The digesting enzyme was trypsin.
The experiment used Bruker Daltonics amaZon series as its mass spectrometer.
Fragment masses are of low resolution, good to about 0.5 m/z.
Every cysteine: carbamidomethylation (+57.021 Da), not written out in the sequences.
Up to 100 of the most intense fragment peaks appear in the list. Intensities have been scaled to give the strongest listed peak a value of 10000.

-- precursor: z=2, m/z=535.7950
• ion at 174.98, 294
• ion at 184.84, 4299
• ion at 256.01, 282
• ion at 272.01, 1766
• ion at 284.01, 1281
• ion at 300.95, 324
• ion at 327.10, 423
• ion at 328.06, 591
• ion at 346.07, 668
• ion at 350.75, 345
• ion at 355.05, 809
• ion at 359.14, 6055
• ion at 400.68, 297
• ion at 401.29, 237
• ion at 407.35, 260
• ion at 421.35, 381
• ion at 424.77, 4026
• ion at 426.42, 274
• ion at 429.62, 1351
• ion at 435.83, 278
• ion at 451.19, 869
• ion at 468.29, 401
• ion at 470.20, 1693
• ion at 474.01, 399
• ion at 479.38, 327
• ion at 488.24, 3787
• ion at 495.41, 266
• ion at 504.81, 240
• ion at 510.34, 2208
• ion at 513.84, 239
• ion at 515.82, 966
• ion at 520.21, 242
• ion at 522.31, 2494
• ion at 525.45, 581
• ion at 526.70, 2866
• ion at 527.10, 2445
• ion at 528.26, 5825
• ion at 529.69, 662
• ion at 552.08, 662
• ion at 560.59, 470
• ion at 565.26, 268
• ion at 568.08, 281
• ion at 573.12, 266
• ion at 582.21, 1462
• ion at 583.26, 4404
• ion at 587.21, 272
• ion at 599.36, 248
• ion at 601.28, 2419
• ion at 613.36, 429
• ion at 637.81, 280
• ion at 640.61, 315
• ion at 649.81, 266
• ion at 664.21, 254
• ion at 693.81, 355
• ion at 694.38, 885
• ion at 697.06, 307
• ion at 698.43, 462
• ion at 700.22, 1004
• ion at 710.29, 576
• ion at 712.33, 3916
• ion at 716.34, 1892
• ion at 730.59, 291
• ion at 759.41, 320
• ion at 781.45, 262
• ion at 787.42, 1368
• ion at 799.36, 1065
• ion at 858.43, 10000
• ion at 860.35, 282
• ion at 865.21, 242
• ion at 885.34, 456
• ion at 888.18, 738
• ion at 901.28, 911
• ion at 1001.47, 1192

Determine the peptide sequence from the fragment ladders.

For precursor m/z 535.7950 and charge 2+: neutral mass 1069.575 Da.

y ladder, starting at 19.018 for water plus a proton, read from the C-terminus:
y1 174.98: +155.96 = R
y2 272.01: +97.03 = P
y3 359.14: +87.13 = S
y4 488.24: +129.10 = E
y5 601.28: +113.04 = L/I
y6 716.34: +115.06 = D
y7 787.42: +71.08 = A
y8 858.43: +71.01 = A
From the last y ion up to MH+: 212.15 = a gap that may be D + P, or L/I + V (this step gives no order)

b series read N-terminus first; origin at a proton (1.007):
b(n) 284.01: +283.00 = a gap that may be P + W (this step gives no order)
b(n) 355.05: +71.04 = A
b(n) 583.26: +228.21 = a gap that may be D + L/I, or E + V, or M + P, or N + N (this step gives no order)
b(n) 712.33: +129.07 = E
b(n) 799.36: +87.03 = S
From: last b ion; to: whole peptide (MH+ - H2O); difference: 253.21 = a gap that may be P + R (this step gives no order)

What the steps support is [212.15]AADLESPR; they leave the rest open. Any L could be I.

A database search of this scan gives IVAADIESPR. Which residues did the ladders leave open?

- IV: calculated 212.152, observed 212.15
Peptide mass: 1069.577 Da (calculated).

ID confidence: 0.99
Peak labels:
* 174.98 = y1
* 272.01 = y2
* 284.01 = b3
* 327.10 = a4
* 355.05 = b4
* 359.14 = y3
* 429.62 = y8²⁺
* 470.20 = b5 or y4-H2O
* 488.24 = y4
* 526.70 = p-H2O²⁺
* 565.26 = b6-H2O
* 583.26 = b6
* 601.28 = y5
* 694.38 = b7-H2O
* 712.33 = b7
* 716.34 = y6
* 781.45 = b8-H2O
* 787.42 = y7
* 799.36 = b8
* 858.43 = y8